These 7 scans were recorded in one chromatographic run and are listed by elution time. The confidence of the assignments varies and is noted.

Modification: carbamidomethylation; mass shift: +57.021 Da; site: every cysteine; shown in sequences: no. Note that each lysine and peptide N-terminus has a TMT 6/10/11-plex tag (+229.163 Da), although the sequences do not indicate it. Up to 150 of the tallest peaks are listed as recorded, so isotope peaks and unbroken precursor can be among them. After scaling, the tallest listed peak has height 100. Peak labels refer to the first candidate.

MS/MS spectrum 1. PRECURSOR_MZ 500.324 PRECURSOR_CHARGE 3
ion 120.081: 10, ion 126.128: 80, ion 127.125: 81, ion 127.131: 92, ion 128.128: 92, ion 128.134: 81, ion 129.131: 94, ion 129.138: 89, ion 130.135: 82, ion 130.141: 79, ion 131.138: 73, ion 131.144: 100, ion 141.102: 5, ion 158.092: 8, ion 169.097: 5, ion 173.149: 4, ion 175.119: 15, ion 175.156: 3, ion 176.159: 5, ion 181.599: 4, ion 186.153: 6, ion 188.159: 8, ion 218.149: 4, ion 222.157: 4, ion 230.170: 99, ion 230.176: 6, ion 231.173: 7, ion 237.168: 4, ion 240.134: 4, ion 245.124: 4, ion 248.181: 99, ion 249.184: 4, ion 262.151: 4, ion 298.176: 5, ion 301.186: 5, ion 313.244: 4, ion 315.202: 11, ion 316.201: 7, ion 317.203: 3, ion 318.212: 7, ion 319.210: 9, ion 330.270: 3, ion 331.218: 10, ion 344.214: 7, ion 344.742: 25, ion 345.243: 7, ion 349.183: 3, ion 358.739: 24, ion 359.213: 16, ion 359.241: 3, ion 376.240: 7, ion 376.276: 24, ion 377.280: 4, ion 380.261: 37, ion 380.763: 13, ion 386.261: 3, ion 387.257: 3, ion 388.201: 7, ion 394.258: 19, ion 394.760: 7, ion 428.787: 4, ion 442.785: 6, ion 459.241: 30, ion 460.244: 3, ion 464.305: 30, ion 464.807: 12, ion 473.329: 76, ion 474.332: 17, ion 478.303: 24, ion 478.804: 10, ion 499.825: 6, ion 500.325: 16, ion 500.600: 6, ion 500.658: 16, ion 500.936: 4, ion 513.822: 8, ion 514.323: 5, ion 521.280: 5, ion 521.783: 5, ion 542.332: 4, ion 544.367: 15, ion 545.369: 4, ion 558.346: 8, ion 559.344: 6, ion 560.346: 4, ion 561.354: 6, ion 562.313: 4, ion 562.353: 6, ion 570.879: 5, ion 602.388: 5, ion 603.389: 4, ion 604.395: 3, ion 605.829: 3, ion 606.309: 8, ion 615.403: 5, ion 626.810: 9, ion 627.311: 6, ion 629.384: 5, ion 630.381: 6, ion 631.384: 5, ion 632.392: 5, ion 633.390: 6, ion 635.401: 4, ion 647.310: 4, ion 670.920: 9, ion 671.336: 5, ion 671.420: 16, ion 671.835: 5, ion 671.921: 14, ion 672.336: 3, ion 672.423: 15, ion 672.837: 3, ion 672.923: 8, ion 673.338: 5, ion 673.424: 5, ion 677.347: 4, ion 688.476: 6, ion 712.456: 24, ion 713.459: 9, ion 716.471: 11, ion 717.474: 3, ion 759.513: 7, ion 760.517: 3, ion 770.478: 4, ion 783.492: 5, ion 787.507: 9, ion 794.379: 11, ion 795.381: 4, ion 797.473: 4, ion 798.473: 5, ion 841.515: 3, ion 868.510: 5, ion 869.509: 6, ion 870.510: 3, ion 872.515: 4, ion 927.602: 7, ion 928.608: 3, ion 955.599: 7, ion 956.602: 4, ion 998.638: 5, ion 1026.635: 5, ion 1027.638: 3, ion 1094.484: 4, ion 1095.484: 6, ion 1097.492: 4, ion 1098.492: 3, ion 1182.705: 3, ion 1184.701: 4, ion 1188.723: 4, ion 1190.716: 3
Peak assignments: 376.276 (y1 +K), 473.329 (y2 +P), 237.168 (y2(2+)), 544.367 (y3 +A), 615.403 (y4 +A), 712.456 (y5 +P), 783.492 (y6 +A), 570.879 (y7(2+) +K), 359.213 (b1 +E), 716.471 (b2 +K), 358.739 (b2(2+)), 787.507 (b3 +A), 394.258 (b3(2+)), 442.785 (b4(2+) +P), 955.599 (b5 +A), 478.303 (b5(2+)), 1026.635 (b6 +A), 513.822 (b6(2+)), 562.353 (b7(2+) +P), 770.478 (b3-NH3), 331.218 (a1), 688.476 (a2), 759.513 (a3), 927.602 (a5), 998.638 (a6), 500.325 (precursor(3+)), 240.134 (internal-APA), 230.170 (intact tag), 126.128 (tag reporter), 127.125 (tag reporter), 127.131 (tag reporter), 128.128 (tag reporter), 128.134 (tag reporter), 129.131 (tag reporter), 129.138 (tag reporter), 130.135 (tag reporter), 130.141 (tag reporter), 131.138 (tag reporter), 131.144 (tag reporter), 231.173 (intact tag M+1), 359.241 (b2(2+) M+1), 377.280 (y1 M+1), 394.760 (b3(2+) M+1), 474.332 (y2 M+1), 478.804 (b5(2+) M+1), 500.658 (precursor(3+) M+1), 514.323 (b6(2+) M+1), 545.369 (y3 M+1), 713.459 (y5 M+1), 717.474 (b2 M+1), 760.517 (a3 M+1), 928.608 (a5 M+1), 956.602 (b5 M+1), 1027.638 (b6 M+1)
Likeliest peptide: EKAPAAPK [99%]
Protein's organism: Rattus norvegicus
Observed mass: 1497.950 Da
Order not shown by the fragments: none

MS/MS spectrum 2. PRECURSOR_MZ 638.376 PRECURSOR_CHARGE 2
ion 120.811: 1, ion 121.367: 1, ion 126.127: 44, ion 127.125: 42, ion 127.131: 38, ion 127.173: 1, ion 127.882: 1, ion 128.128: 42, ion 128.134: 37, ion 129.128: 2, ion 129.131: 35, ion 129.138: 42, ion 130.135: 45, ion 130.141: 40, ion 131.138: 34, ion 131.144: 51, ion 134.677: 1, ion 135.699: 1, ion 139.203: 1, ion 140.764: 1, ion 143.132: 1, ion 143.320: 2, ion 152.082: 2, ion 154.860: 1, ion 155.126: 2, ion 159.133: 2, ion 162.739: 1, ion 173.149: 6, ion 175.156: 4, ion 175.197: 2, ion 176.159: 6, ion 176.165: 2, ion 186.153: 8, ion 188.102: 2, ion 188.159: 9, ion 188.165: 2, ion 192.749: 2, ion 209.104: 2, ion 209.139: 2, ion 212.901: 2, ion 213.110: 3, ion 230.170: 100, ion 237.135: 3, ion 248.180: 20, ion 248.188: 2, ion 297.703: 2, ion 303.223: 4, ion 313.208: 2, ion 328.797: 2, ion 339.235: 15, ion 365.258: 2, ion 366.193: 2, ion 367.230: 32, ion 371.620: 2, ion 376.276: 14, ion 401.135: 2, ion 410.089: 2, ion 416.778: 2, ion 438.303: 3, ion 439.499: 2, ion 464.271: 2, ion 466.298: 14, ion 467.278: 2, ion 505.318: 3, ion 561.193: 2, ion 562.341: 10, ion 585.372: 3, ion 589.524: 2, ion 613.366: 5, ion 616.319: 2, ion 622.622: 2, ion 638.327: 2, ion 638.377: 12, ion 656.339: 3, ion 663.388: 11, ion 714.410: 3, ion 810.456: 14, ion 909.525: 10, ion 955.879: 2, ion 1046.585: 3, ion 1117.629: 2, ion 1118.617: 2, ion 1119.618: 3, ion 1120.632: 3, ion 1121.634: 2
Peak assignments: 376.276 (y1 +K), 505.318 (y2 +E), 562.341 (y3 +G), 663.388 (y4 +T), 810.456 (y5 +F), 909.525 (y6 +V), 367.230 (b1 +H), 466.298 (b2 +V), 613.366 (b3 +F), 714.410 (b4 +T), 339.235 (a1), 438.303 (a2), 585.372 (a3), 638.377 (precursor(2+)), 230.170 (intact tag), 126.127 (tag reporter), 127.125 (tag reporter), 127.131 (tag reporter), 128.128 (tag reporter), 128.134 (tag reporter), 129.128 (tag reporter), 129.131 (tag reporter), 129.138 (tag reporter), 130.135 (tag reporter), 130.141 (tag reporter), 131.138 (tag reporter), 131.144 (tag reporter)
Likeliest peptide: HVFTGEK [99%]
Protein's organism: Rattus norvegicus
Observed mass: 1274.737 Da
Order not shown by the fragments: none

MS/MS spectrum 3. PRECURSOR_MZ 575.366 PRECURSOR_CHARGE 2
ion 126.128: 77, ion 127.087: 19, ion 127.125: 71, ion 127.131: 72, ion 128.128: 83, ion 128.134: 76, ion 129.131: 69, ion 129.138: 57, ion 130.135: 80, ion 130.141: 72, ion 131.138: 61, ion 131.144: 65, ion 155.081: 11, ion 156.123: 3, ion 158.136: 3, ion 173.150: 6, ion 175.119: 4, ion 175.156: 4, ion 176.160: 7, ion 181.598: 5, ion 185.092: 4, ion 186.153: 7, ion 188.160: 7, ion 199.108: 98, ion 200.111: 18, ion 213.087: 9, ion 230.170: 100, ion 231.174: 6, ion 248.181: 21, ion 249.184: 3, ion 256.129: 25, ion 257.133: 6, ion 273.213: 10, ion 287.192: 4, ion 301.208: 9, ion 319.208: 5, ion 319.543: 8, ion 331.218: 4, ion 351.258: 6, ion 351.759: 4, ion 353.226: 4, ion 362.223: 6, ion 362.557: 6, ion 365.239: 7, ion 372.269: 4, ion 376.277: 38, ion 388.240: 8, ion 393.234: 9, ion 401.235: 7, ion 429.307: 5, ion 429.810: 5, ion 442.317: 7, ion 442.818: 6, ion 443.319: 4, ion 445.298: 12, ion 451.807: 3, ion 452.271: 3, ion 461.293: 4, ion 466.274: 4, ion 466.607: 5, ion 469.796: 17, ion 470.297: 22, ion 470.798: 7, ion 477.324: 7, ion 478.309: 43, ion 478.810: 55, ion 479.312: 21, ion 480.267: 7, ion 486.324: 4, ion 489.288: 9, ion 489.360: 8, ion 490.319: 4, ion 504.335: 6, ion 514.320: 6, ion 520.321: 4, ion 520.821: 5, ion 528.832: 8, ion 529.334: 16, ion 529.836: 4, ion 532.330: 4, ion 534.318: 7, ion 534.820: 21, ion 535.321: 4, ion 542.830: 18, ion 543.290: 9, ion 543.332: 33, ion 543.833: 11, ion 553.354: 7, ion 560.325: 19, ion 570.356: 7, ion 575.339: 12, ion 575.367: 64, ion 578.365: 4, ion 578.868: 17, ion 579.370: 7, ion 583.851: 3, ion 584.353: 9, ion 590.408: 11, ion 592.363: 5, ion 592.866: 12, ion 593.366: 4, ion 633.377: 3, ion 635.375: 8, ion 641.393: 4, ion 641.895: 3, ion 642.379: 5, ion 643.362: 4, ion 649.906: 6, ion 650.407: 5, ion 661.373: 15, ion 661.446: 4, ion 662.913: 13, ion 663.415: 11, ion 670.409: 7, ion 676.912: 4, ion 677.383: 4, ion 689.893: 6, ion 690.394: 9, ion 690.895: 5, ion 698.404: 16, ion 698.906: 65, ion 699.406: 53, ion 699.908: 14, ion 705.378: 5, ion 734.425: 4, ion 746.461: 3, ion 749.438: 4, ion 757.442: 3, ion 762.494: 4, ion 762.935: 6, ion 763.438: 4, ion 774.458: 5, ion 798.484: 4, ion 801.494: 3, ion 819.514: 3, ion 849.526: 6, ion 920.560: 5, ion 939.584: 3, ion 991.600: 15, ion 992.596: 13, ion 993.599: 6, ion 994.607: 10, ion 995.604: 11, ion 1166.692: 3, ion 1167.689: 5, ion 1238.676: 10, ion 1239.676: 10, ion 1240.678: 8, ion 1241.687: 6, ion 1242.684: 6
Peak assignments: no assignments
Likeliest peptide: unassigned
Observed mass: 1148.717 Da

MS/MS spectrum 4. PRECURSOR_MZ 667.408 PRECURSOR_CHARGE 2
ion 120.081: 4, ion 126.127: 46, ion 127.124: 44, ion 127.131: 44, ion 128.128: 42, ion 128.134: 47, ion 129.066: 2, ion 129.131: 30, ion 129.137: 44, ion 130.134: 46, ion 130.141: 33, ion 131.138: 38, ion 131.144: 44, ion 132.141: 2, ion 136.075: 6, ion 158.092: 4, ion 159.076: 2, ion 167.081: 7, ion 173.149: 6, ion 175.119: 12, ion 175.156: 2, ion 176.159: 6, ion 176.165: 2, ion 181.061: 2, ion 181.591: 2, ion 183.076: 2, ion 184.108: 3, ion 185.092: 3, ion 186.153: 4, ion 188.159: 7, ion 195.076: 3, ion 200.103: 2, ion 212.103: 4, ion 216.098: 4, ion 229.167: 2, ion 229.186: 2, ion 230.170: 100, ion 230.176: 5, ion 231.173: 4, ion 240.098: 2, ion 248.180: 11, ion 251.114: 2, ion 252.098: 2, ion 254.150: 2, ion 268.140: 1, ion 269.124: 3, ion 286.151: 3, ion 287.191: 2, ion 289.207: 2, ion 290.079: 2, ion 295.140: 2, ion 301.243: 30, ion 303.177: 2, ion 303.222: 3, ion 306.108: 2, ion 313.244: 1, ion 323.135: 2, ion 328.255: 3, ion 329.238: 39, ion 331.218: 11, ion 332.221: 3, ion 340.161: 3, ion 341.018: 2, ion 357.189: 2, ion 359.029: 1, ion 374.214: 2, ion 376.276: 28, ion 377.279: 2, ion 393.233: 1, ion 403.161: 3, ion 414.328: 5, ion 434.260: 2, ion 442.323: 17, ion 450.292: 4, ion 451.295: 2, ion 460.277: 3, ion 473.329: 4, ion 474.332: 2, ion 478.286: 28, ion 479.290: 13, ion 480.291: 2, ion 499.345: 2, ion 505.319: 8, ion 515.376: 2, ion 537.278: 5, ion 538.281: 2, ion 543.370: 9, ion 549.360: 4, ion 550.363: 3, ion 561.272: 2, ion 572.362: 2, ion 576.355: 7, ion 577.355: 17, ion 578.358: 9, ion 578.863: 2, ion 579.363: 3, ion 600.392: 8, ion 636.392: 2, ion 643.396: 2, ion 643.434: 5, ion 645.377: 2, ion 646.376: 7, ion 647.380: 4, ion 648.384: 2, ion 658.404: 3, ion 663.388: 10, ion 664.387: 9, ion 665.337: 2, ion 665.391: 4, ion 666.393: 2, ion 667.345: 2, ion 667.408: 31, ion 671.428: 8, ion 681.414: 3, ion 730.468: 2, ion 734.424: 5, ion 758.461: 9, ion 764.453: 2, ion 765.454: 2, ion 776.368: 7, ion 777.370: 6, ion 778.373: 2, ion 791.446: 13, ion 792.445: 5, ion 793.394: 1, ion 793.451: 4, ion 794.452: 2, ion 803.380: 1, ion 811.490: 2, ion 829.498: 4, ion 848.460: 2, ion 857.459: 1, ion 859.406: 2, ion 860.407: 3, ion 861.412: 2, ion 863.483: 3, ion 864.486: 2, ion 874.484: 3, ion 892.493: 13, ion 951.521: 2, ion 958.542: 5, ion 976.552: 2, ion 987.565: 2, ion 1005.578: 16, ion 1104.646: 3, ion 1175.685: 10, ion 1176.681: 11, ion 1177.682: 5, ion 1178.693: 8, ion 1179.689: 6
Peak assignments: 376.276 (y1 +K), 505.319 (y2 +E), 576.355 (y3 +A), 892.493 (y5 +RC), 1005.578 (y6 +L), 329.238 (b1 +V), 442.323 (b2 +L), 758.461 (b4 +RC), 829.498 (b5 +A), 958.542 (b6 +E), 874.484 (y5-H2O), 987.565 (y6-H2O), 811.490 (b5-H2O), 301.243 (a1), 414.328 (a2), 658.404 (precursor-H2O(2+)), 667.408 (precursor(2+)), 230.170 (intact tag), 126.127 (tag reporter), 127.124 (tag reporter), 127.131 (tag reporter), 128.128 (tag reporter), 128.134 (tag reporter), 129.131 (tag reporter), 129.137 (tag reporter), 130.134 (tag reporter), 130.141 (tag reporter), 131.138 (tag reporter), 131.144 (tag reporter), 132.141 (tag reporter M+1), 231.173 (intact tag M+1), 377.279 (y1 M+1)
Likeliest peptide: VLRCAEK [35%]; anything else [65%]
Observed mass: 1332.801 Da

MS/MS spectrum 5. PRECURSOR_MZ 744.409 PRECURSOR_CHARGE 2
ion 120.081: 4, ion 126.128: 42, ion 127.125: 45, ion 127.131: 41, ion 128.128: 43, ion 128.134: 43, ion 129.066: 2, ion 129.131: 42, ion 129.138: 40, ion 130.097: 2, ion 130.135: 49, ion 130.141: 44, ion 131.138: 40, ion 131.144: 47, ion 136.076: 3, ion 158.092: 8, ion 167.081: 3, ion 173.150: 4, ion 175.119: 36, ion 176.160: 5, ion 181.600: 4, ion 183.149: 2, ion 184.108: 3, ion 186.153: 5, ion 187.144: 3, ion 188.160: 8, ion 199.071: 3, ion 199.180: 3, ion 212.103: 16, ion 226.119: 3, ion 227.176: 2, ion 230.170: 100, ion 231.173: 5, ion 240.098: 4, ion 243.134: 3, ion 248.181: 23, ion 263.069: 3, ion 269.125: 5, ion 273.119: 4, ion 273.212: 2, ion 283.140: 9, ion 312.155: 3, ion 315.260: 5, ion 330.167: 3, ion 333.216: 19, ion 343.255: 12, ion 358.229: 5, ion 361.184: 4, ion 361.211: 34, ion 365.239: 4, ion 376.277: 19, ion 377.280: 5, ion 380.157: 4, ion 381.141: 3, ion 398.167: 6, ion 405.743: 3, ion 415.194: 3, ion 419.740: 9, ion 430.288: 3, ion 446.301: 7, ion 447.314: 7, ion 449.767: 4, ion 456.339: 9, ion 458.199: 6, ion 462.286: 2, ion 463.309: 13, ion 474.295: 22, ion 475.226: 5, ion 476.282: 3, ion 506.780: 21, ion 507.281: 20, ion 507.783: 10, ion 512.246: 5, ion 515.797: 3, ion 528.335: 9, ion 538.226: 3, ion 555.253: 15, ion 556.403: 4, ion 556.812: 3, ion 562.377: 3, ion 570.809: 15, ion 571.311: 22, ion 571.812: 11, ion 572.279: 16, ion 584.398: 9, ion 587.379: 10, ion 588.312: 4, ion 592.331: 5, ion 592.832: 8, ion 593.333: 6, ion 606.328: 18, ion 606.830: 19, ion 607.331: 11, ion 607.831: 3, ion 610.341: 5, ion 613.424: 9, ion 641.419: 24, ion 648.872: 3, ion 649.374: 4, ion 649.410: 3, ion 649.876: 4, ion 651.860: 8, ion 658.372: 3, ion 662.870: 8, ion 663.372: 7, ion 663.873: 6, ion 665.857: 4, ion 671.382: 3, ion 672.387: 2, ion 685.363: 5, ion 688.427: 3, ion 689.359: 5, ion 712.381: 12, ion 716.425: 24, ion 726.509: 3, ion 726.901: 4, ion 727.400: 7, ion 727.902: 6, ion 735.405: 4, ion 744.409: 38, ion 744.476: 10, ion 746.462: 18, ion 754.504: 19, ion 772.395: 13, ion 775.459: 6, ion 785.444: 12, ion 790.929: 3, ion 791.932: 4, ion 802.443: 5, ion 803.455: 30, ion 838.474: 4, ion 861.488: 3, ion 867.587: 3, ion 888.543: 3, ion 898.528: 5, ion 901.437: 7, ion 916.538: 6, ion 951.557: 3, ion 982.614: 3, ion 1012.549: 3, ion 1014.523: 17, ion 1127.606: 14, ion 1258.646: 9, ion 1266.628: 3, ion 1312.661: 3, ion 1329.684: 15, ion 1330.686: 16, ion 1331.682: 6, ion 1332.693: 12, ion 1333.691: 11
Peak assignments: 175.119 (y1 +R), 361.184 (y3 +AD), 475.226 (y4 +N), 572.279 (y5 +P), 685.363 (y6 +I), 772.395 (y7 +S), 901.437 (y8 +E), 1014.523 (y9 +L), 1127.606 (y10 +I), 361.211 (b1 +M), 474.295 (b2 +I), 587.379 (b3 +L), 716.425 (b4 +E), 803.455 (b5 +S), 916.538 (b6 +I), 158.092 (y1-NH3), 273.119 (y2-NH3), 458.199 (y4-NH3), 555.253 (y5-NH3), 785.444 (b5-H2O), 898.528 (b6-H2O), 333.216 (a1), 446.301 (a2), 688.427 (a4), 775.459 (a5), 888.543 (a6), 735.405 (precursor-H2O(2+)), 744.409 (precursor(2+)), 283.140 (internal-PNA), 312.155 (internal-LES-H2O), 330.167 (internal-LES), 398.167 (internal-PNAD), 230.170 (intact tag), 126.128 (tag reporter), 127.125 (tag reporter), 127.131 (tag reporter), 128.128 (tag reporter), 128.134 (tag reporter), 129.131 (tag reporter), 129.138 (tag reporter), 130.135 (tag reporter), 130.141 (tag reporter), 131.138 (tag reporter), 131.144 (tag reporter), 231.173 (intact tag M+1)
Likeliest peptide: MILESIPNADR [99%]
Protein's organism: Rattus norvegicus
Observed mass: 1486.803 Da
Order not shown by the fragments: A9-D10

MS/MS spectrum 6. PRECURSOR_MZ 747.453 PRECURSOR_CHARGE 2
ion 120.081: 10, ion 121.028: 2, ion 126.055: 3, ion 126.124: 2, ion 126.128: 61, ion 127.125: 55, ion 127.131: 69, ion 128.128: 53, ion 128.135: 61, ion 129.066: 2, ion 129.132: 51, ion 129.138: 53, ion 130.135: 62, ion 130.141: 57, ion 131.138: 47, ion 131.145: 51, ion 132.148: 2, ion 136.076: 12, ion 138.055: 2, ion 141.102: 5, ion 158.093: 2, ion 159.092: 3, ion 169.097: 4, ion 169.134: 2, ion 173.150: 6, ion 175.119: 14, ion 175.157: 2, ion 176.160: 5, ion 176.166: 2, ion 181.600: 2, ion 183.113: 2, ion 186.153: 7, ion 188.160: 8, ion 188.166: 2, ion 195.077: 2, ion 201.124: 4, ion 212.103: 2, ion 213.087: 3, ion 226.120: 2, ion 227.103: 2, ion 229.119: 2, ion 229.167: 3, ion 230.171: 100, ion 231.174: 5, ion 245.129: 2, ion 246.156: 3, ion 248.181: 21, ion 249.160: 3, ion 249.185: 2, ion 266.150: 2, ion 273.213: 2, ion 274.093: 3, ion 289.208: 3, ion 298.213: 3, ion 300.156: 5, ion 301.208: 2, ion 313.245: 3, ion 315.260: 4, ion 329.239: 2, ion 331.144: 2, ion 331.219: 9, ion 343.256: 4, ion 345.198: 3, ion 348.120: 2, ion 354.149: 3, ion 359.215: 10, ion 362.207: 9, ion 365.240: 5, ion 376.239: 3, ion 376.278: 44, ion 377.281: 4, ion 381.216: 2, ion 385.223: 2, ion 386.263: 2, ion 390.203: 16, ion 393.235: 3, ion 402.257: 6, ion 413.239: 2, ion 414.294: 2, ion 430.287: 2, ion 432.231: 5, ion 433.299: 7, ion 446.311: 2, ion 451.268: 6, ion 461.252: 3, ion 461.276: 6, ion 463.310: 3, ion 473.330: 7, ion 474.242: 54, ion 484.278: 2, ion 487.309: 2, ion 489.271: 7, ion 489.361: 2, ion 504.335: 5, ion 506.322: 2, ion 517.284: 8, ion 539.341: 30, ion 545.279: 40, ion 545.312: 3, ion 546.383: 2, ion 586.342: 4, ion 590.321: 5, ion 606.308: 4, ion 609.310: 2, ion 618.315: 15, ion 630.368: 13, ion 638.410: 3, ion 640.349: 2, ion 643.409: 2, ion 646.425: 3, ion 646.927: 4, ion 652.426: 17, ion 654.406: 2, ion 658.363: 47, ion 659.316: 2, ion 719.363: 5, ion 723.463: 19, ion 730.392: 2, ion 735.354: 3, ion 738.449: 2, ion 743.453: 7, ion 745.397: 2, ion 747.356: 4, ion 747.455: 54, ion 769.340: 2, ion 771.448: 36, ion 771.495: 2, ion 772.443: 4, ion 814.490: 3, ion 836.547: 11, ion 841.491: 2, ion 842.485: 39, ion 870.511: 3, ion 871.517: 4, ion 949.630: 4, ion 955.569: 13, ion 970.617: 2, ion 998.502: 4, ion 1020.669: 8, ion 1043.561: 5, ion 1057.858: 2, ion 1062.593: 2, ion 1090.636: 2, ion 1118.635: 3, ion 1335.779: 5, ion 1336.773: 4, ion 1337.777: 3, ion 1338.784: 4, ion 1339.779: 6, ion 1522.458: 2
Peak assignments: 376.278 (y1 +K), 539.341 (y2 +Y), 652.426 (y3 +L), 723.463 (y4 +A), 836.547 (y5 +L), 949.630 (y6 +L), 1020.669 (y7 +A), 359.215 (b1 +E), 474.242 (b2 +D), 545.279 (b3 +A), 658.363 (b4 +L), 771.448 (b5 +L), 842.485 (b6 +A), 955.569 (b7 +L), 1118.635 (b8 +Y), 640.349 (b4-H2O), 331.219 (a1), 517.284 (a3), 630.368 (a4), 743.453 (a5), 814.490 (a6), 1090.636 (a8), 738.449 (precursor-H2O(2+)), 747.455 (precursor(2+)), 298.213 (internal-ALL), 300.156 (internal-DAL), 413.239 (internal-DALL), 461.276 (internal-LALY), 136.076 (imm Y), 230.171 (intact tag), 126.124 (tag reporter), 126.128 (tag reporter), 127.125 (tag reporter), 127.131 (tag reporter), 128.128 (tag reporter), 128.135 (tag reporter), 129.132 (tag reporter), 129.138 (tag reporter), 130.135 (tag reporter), 130.141 (tag reporter), 131.138 (tag reporter), 131.145 (tag reporter), 132.148 (tag reporter M+1), 231.174 (intact tag M+1), 377.281 (y1 M+1)
Likeliest peptide: EDALLALYK [99%]
Observed mass: 1492.891 Da
Order not shown by the fragments: none
Probably co-isolated: SDLLNVGDYIR [z=2] - 175.119 (y1), 432.231 (b2), 451.268 (y3), 545.312 (b3), 772.443 (b5), 871.517 (b6), 1043.561 (b8), 1062.593 (y9)

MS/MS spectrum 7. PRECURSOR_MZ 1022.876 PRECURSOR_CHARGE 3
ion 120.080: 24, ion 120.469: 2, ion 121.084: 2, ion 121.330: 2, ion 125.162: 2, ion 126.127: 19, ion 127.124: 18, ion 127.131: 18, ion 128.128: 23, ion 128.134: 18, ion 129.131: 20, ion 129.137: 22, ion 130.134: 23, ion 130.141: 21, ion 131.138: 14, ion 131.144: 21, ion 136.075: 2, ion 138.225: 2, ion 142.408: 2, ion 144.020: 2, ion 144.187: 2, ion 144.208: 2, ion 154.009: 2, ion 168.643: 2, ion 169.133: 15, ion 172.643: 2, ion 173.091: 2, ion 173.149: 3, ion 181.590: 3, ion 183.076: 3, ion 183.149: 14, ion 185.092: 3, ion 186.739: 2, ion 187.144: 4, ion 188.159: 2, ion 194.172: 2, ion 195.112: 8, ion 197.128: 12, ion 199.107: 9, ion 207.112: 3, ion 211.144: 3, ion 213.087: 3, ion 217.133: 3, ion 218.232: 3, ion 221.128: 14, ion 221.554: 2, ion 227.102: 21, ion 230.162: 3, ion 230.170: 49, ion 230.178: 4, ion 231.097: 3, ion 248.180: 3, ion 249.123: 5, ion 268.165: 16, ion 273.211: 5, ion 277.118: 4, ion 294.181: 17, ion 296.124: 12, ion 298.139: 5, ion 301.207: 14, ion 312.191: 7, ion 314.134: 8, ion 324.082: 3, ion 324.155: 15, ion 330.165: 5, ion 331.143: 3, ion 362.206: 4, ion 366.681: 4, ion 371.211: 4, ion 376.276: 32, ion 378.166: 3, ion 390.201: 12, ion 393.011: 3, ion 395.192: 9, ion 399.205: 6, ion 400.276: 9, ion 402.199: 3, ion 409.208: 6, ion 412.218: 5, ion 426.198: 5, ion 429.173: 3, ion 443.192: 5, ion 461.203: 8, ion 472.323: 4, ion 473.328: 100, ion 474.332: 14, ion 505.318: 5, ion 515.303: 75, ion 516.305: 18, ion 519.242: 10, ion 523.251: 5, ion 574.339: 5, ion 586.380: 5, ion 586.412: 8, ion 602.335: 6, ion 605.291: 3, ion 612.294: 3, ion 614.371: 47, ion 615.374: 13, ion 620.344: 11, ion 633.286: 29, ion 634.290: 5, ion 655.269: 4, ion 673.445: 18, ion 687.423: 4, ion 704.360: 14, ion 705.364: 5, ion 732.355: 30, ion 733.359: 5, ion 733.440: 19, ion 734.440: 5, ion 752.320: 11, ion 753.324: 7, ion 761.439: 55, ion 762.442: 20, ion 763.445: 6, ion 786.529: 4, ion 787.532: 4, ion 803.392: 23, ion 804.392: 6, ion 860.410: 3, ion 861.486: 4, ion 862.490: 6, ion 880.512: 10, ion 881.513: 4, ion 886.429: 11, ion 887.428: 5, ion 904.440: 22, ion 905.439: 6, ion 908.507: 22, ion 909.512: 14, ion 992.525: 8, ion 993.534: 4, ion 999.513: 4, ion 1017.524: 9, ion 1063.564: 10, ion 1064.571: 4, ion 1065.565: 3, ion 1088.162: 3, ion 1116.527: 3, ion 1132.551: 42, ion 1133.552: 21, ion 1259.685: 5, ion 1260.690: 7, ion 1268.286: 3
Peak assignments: 376.276 (y1 +K), 473.328 (y2 +P), 586.412 (y3 +L), 673.445 (y4 +S), 786.529 (y5 +I), 390.201 (b1 +C), 519.242 (b2 +E), 633.286 (b3 +N), 732.355 (b4 +V), 803.392 (b5 +A), 904.440 (b6 +T), 1017.524 (b7 +L), 1132.551 (b8 +D), 886.429 (b6-H2O), 999.513 (b7-H2O), 362.206 (a1), 605.291 (a3), 704.360 (a4), 294.181 (internal-PIT-H2O), 296.124 (internal-PES-H2O), 312.191 (internal-PIT), 314.134 (internal-PES), 330.165 (internal-TLD), 378.166 (internal-TFE), 461.203 (internal-PESF), 120.080 (imm F), 230.170 (intact tag), 126.127 (tag reporter), 127.124 (tag reporter), 127.131 (tag reporter), 128.128 (tag reporter), 128.134 (tag reporter), 129.131 (tag reporter), 129.137 (tag reporter), 130.134 (tag reporter), 130.141 (tag reporter), 131.138 (tag reporter), 131.144 (tag reporter), 121.084 (imm F M+1), 474.332 (y2 M+1), 634.290 (b3 M+1), 705.364 (a4 M+1), 733.359 (b4 M+1), 787.532 (y5 M+1), 804.392 (b5 M+1), 887.428 (b6-H2O M+1), 905.439 (b6 M+1), 1133.552 (b8 M+1)
Likeliest peptide: CENVATLDPITFETPESFISLPK [99%]
Observed mass: 3065.606 Da
Order not shown by the fragments: P9-F18

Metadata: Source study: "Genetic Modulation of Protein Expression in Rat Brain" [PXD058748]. This sample is of Rattus norvegicus origin. Brain proteomes of two parental rat strains and 29 HXB/BXH recombinant inbred strains were profiled by TMT-based proteomics to map genetic regulation of protein expression. Runs are fractions of pooled TMT-labelled samples, so individual strains are mixed within each run. Conditions of this sample: material: whole brain. The peptides result from digestion with trypsin. Fragmentation: HCD; instrument: Orbitrap Fusion.